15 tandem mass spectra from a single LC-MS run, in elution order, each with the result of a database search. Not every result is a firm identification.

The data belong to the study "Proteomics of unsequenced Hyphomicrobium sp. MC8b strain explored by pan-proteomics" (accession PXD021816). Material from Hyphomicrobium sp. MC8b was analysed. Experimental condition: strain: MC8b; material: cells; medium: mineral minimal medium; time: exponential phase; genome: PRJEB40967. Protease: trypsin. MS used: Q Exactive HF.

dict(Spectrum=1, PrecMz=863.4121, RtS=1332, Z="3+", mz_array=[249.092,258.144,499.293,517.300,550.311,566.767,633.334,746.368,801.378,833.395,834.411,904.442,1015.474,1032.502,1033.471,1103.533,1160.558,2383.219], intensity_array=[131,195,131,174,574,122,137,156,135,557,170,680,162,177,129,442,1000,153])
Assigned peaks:
  517.300 y4
  746.368 y6 +ND
  833.395 y7 +S
  904.442 y8 +A
  1032.502 y9 +Q
  1103.533 y10 +A
  1160.558 y11 +G
  258.144 y2-H2O
  499.293 y4-H2O
  1015.474 y9-NH3
  249.092 int(TM(ox))
Best candidate: IKQGHPMDASTM(ox)IGAQASNDQLEK picked at isotope +2
Chance of being right: 30%
Lower-ranked matches: IKQ(deam)GHPM(ox)DASTMIGAQASNDQLEK picked at isotope +1 (confidence 25%); IKQGHPM(ox)DASTMIGAQASNDQLEK picked at isotope +2 (confidence 25%)

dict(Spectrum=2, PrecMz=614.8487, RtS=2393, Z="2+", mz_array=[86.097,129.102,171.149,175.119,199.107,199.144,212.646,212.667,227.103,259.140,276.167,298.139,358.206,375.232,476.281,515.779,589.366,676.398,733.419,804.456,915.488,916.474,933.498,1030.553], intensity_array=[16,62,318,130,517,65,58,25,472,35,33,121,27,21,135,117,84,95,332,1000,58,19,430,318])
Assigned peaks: no assignments
Best candidate: unassigned

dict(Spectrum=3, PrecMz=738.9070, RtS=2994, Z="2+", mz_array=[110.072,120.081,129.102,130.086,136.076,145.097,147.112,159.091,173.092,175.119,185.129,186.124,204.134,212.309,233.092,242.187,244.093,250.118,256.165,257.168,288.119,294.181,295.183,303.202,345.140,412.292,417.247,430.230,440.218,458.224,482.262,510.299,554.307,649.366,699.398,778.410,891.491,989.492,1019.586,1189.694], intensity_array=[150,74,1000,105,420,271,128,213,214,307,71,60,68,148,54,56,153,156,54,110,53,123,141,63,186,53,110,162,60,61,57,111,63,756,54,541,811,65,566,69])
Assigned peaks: no assignments
Best candidate: no confident match

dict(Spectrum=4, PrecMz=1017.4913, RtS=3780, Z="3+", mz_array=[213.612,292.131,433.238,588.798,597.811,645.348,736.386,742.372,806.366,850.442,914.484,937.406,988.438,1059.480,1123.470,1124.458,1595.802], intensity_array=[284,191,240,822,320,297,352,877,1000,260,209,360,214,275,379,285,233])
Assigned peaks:
  433.238 y4
  806.366 y7 +PM(ox)E
  937.406 y8 +M
  1123.470 y10 +AD
  597.811 b12²⁺
  742.372 y7-CH4SO
  988.438 y9-CH4SO
  588.798 b12-H2O²⁺
  645.348 b13-H2O²⁺
Best candidate: KVGALEEAHTGTLYIDEVADMPM(ox)ETQGK picked at isotope +1
Chance of being right: 50%
Lower-ranked matches: KVGALEEAHTGTLYIDEVADMP(ox)METQGK picked at isotope +1 (confidence 10%)
Same sequence; the site is what is uncertain.

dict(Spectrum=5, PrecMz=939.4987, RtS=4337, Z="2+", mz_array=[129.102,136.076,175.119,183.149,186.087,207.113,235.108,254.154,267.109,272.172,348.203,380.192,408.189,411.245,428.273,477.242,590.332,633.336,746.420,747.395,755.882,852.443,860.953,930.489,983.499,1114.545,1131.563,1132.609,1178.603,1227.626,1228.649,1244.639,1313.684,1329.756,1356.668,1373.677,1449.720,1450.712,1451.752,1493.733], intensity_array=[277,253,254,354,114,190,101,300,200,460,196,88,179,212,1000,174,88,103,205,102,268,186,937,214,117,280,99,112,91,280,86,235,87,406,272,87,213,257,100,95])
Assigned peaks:
  175.119 y1 +R
  272.172 y2 +P
  428.273 y3 +R
  755.882 y12²⁺
  860.953 y14²⁺ +PI
  633.336 b6
  746.420 b7 +I
  1449.720 b13
  411.245 y3-NH3
  983.499 y8-NH3
  1114.545 y9-NH3
  1227.626 y10-NH3
  1356.668 y11-NH3
  1493.733 y12-NH3
  852.443 y14-NH3²⁺
  129.102 a2
  930.489 precursor-NH3²⁺
  267.109 int(HE)
  348.203 int(PIH)
  380.192 int(IHE)
  477.242 int(PIHE)
  590.332 int(PIHEI)
  1450.712 b13 iso1
Best candidate: GVPIHEIMAC(cam)ILDRPR picked at isotope +1
Chance of being right: 99%
Calculated mass: 1875.9811 Da; Matched intensity: 69%; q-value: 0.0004; Residues whose order the peaks leave open: G1-V2, P3-I4, H5-E6, M8-D13

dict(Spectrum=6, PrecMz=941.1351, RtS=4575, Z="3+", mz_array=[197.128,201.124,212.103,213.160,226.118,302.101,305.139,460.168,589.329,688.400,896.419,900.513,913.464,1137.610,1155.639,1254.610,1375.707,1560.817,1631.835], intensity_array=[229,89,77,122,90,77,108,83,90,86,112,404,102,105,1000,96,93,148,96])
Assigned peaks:
  900.513 y8
  1155.639 y11 +PGT
  1375.707 y13 +GY
  1560.817 y15 +AN
  1631.835 y16 +A
  1137.610 y11-H2O
  201.124 int(TV)
  226.118 int(PQ)
Best candidate: WSDDAALTVVMAANGYPGTPQKGTEIK picked at isotope +1
Chance of being right: 60%

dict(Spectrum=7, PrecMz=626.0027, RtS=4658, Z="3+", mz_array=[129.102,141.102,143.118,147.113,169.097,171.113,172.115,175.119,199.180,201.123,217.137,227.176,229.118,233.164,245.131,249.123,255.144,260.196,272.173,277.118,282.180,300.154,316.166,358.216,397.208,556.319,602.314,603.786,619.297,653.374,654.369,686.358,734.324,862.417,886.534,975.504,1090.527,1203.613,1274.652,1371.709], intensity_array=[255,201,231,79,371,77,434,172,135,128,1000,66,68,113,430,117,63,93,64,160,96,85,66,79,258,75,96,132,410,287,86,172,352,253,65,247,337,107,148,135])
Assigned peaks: no assignments
Best candidate: no confident match

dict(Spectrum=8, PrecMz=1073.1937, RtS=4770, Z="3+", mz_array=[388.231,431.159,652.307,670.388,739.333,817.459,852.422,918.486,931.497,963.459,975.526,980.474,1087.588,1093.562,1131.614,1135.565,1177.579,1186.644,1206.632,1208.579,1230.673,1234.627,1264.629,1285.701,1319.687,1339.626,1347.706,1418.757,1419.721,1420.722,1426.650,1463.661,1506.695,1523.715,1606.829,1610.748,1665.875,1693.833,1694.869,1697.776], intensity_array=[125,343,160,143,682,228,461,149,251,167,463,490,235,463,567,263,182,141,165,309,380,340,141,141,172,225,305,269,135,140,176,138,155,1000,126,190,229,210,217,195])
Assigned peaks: no assignments
Best candidate: no reliable match

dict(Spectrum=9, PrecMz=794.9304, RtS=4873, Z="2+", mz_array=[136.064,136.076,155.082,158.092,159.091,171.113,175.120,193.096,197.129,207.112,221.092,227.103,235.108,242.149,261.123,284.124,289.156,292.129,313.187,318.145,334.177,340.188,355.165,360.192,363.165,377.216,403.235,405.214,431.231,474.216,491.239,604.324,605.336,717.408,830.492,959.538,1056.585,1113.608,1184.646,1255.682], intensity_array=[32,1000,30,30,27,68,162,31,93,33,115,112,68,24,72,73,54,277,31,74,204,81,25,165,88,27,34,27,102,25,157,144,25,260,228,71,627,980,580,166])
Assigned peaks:
  175.120 y1 +R
  491.239 y4 +NAM
  604.324 y5 +I
  717.408 y6 +L
  959.538 y8 +E(me)V
  1056.585 y9 +P
  1113.608 y10 +G
  1184.646 y11 +A
  1255.682 y12 +A
  171.113 b2 +LG
  334.177 b3 +Y
  405.214 b4 +A
  158.092 y1-NH3
  474.216 y4-NH3
  377.216 a4
  155.082 int(GP)
  193.096 int(GY-CO)
  207.112 int(YA-CO)
  221.092 int(GY)
  235.108 int(YA)
  292.129 int(GYA)
  340.188 int(PE(me)V)
  363.165 int(GYAA)
  136.076 immonium Y
Best candidate: LGYAAGPE(me)VLINAMR
Chance of being right: 35%

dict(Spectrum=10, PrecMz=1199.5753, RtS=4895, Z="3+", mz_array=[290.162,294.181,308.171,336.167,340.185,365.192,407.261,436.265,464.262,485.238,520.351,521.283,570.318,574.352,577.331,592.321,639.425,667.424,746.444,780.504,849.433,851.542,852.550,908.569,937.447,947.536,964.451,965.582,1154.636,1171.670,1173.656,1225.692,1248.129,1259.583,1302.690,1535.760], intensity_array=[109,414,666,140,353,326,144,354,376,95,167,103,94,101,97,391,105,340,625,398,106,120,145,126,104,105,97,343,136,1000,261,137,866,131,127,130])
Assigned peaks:
  294.181 y2 +FK
  407.261 y3 +L
  520.351 y4 +L
  746.444 y6 +PE
  1259.583 y21²⁺
  308.171 b3 +GHL
  365.192 b4 +G
  464.262 b5 +V
  521.283 b6 +G
  592.321 b7 +A
  849.433 b9 +WA
  964.451 b10 +D
  290.162 b3-H2O
  436.265 a5
  340.185 int(PEL)
Best candidate: GHLGVGAWADITVYDDNPDREAM(ox)FTTPELLFK picked at isotope +2
Chance of being right: 70%
Lower-ranked matches: GHLGVGAWADITVYDDN(deam)PDREAM(ox)FTTPELLFK picked at isotope +1 (confidence 15%)
The 1 Da shift has two readings: isotope or deamidation.

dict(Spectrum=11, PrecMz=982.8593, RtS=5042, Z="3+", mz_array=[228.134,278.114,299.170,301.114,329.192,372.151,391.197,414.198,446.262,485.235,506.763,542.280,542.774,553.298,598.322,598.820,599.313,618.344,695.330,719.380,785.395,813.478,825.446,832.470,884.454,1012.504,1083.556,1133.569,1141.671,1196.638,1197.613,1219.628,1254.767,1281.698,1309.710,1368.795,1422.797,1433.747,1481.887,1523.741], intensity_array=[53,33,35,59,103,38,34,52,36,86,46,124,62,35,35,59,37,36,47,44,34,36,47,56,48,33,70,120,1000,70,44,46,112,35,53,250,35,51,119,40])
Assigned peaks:
  446.262 y4
  618.344 y6 +TA
  1133.569 y11
  1523.741 y14 +YNI
  785.395 b8
  884.454 b9 +V
  1012.504 b10 +Q
  506.763 b10²⁺
  1083.556 b11 +A
  542.280 b11²⁺
  1196.638 b12 +L
  598.820 b12²⁺
  1309.710 b13 +L
  1422.797 b14 +L
  299.170 int(VQA)
  391.197 int(LYN)
  414.198 int(NIGE)
Best candidate: RGGAELNSVQALLLYNIGESELTAGELK picked at isotope +1
Chance of being right: 90%
Calculated mass: 2944.5506 Da; Matched intensity: 28%; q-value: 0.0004; Residues whose order the peaks leave open: R1-S8, Y15-I17, G18-L22, T23-A24, G25-K28

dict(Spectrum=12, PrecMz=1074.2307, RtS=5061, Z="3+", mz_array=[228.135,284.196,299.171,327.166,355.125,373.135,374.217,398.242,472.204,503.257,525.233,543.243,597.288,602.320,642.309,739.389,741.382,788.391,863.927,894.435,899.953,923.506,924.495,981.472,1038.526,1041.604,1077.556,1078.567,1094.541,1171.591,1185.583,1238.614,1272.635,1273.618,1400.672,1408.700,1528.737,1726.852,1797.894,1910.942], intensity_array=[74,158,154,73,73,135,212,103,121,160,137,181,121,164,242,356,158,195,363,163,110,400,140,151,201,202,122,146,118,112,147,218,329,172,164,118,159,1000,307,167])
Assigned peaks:
  374.217 y4
  503.257 y5 +E
  1171.591 y11
  1272.635 y12 +T
  1400.672 y13 +Q
  1528.737 y15 +GA
Best candidate: AVEGAEVVINAVGILAPSGAQTFEALHAEGAAR picked at isotope +2
Chance of being right: 30%
Lower-ranked matches: AVEGAEVVIN(deam)AVGILAPSGAQTFEALHAEGAAR picked at isotope +1 (confidence 30%)
The 1 Da shift has two readings: isotope or deamidation.

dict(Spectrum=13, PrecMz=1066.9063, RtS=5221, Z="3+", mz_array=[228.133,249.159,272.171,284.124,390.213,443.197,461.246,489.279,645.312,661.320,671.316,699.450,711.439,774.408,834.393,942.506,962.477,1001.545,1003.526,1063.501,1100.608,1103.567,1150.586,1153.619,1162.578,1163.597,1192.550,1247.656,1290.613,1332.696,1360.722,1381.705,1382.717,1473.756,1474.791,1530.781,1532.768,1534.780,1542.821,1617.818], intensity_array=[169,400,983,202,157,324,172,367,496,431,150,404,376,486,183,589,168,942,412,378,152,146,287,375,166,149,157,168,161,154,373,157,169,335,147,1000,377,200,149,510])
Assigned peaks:
  489.279 y4
  661.320 y6 +GD
  774.408 y7 +I
  1001.545 y10 +GGI
  1100.608 y11 +V
  1247.656 y12 +F
  1530.781 y15 +PGE
  1617.818 y16 +S
  228.133 b3 +AGV
  711.439 b7
  1153.619 b11
  284.124 int(PGE)
  443.197 int(PVMD)
Best candidate: AGVKILEPVMDVEVVSPGEFVGGIIGDINSR picked at isotope +2
Chance of being right: 90%
Calculated mass: 3195.6850 Da; Matched intensity: 42%; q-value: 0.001; Residues whose order the peaks leave open: A1-V3, K4-E7, P8-D11, V12-V15, P17-E19, G22-I24, G26-D27, I28-R31

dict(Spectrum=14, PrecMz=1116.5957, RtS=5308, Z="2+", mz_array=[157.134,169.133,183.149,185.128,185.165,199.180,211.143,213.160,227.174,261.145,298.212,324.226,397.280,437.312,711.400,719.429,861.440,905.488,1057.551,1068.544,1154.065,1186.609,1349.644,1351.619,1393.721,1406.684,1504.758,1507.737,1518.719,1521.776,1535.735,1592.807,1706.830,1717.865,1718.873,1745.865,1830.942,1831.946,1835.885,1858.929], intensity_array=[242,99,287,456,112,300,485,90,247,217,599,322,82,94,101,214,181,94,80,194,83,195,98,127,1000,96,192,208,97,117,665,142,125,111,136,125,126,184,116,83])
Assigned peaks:
  261.145 y2 +IE
  1393.721 y12
  1521.776 y13 +Q
  1592.807 y14 +A
  1706.830 y15 +N
  1835.885 y16 +E
  185.128 b2 +AI
  298.212 b3 +L
  397.280 b4 +V
  711.400 b7 +ENA
  1186.609 b11
  1406.684 b13 +YG
  1535.735 b14 +E
  1745.865 b16 +PL
  1858.929 b17 +I
  1504.758 y13-NH3
  1518.719 b14-NH3
  157.134 a2
  1507.737 a14
  1717.865 a16
  183.149 int(PL-CO)
  185.165 int(LV-CO)
  199.180 int(IL-CO)
  211.143 int(PL)
  213.160 int(LV)
  227.174 int(IL)
  324.226 int(PLI)
  437.312 int(PLII)
  1718.873 a16 iso1
Best candidate: AILVENAQPVEYGEPLIIIE and a sodium ion in place of a proton (+21.982 Da), position not fixed by the fragments
Chance of being right: 90%

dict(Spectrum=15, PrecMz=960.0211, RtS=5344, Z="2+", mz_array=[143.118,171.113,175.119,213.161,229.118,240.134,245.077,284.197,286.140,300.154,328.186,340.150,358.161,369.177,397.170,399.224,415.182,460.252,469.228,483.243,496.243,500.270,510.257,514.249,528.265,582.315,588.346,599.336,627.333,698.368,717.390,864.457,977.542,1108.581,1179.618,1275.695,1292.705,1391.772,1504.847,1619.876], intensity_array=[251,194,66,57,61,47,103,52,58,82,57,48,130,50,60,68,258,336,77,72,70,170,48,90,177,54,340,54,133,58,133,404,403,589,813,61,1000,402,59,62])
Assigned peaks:
  175.119 y1 +R
  460.252 y4 +PST
  588.346 y5 +K
  717.390 y6 +E
  864.457 y7 +F
  977.542 y8 +I
  1504.847 y13
  1619.876 y14 +D
  171.113 b2 +GI
  300.154 b3 +E
  415.182 b4 +D
  397.170 b4-H2O
  143.118 a2
  286.140 int(PST)
  340.150 int(IED-H2O)
  358.161 int(IED)
Best candidate: GIEDCVLVLIFEKPSTR
Chance of being right: 95%
Calculated mass: 1918.0234 Da; Matched intensity: 40%; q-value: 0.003; Residues whose order the peaks leave open: G1-I2, C5-L9, P14-T16